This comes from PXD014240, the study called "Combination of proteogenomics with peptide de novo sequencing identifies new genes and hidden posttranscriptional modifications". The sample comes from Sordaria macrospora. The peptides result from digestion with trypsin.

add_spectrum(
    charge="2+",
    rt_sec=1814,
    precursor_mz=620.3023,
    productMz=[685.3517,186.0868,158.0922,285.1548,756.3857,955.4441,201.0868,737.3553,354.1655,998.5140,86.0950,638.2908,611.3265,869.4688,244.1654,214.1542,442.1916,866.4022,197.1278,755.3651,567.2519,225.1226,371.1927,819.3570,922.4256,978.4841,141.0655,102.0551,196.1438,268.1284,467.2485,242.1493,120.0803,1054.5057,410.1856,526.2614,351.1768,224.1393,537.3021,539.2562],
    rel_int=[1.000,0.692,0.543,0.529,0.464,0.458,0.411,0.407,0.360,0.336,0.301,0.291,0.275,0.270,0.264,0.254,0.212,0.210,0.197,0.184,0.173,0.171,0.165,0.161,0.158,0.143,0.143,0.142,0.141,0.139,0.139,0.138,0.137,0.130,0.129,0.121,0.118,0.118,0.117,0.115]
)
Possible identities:
1. NAVSEAAAHAVEA (0.80)
Assignments: [(102.06, "immonium E"), (158.09, "a2"), (186.09, "b2"), (201.09, "y2-18"), (268.13, "b3-17"), (285.15, "b3"), (351.18, "int AAAH"), (371.19, "y4-18"), (526.26, "y5"), (922.43, "b10"), (955.44, "y10"), (1054.51, "y11")]